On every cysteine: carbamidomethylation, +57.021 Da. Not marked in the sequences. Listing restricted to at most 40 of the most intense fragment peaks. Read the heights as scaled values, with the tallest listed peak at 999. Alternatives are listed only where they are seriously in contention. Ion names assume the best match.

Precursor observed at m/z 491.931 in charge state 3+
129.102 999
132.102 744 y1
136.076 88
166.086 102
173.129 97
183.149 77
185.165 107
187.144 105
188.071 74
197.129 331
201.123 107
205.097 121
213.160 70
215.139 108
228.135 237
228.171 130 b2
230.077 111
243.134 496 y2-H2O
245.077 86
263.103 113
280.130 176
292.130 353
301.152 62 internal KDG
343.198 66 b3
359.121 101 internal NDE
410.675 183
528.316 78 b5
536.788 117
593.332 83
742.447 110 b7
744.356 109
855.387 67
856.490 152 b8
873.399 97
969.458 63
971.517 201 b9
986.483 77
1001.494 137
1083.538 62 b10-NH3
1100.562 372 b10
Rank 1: VKDGKTLNDELEL [0.98]
Modified residues: none
Molecular formula: C63H108N16O24
Intensity explained: 37%
Bond coverage: 8 of 12
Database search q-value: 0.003
Organism: Caenorhabditis elegans
Precursor neutral mass: 1472.771 Da
Specificity: one end was not made by the enzyme
Residues the ladder does not order: V1-K2, G4-K5, T6-L7, L11-E12

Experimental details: This one is from Caenorhabditis elegans. Recorded for this sample: strain: syp-4::ha(ie29); gfp::cosa-1(meIs8); genotype: HA-tagged SYP-4, GFP-tagged COSA-1; material: meiotic nuclei from germline; time: young adult (48 hours after L1); medium: peptone-enriched nematode growth medium with E. coli OP50; treatment: bait: anti-HA antibody (SYP-4::HA); extract: anti-HA immunoprecipitation, in-gel digestion. Protease for the digest: chymotrypsin.